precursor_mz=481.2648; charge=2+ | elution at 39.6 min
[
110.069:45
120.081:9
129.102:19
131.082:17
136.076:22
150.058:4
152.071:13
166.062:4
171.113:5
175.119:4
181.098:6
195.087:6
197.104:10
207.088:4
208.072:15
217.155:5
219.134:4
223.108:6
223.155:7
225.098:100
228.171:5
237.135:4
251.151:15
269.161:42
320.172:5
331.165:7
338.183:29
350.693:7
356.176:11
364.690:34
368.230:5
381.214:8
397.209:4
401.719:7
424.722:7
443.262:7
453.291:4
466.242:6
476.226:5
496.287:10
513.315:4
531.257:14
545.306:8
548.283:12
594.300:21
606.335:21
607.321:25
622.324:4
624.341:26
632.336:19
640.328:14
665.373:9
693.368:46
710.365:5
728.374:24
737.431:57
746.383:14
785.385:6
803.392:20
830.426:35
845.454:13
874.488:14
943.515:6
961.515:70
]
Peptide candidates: {"SHIQGAVHI": "secure, 99%"}
PTMs: none
Formula: C42H68N14O12
Precursor mass error: +1.0 ppm
Intensity explained: 57%
Bonds covered: 7 of 8
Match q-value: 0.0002
Protein: Dual specificity protein phosphatase 10 (DUSP10, Q9Y6W6)
Position in protein: 186-194
Neutral mass: 960.515 Da
Fragment ions:
* 225.10 = b2+
* 961.52 = p+
* 737.43 = y7+
* 693.37 = b7+
* 110.07 = Imm-H
* 269.16 = y2+
* 830.43 = b8+
* 338.18 = b3+
* 624.34 = y6+
* 607.32 = y6-NH3+
* 594.30 = b6+
* 251.15 = y2-H2O+
* 874.49 = y8+
* 197.10 = a2+
* 496.29 = y5+
* 665.37 = a7+
* 466.24 = b4+
* 320.17 = b3-H2O+
* 171.11 = int. AV
* 368.23 = y3+
* 207.09 = b2-H2O+
* 237.14 = int. VH

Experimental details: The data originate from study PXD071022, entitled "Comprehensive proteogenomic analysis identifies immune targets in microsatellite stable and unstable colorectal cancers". The sample originates from Homo sapiens. Sample details: material: primary tumor tissue (colon); clinical group: colorectal adenocarcinoma; extract: HLA class I peptides (W6/32 immunoprecipitation). The peptides went into the measurement without being digested by a protease. Instrument = Orbitrap Ascend.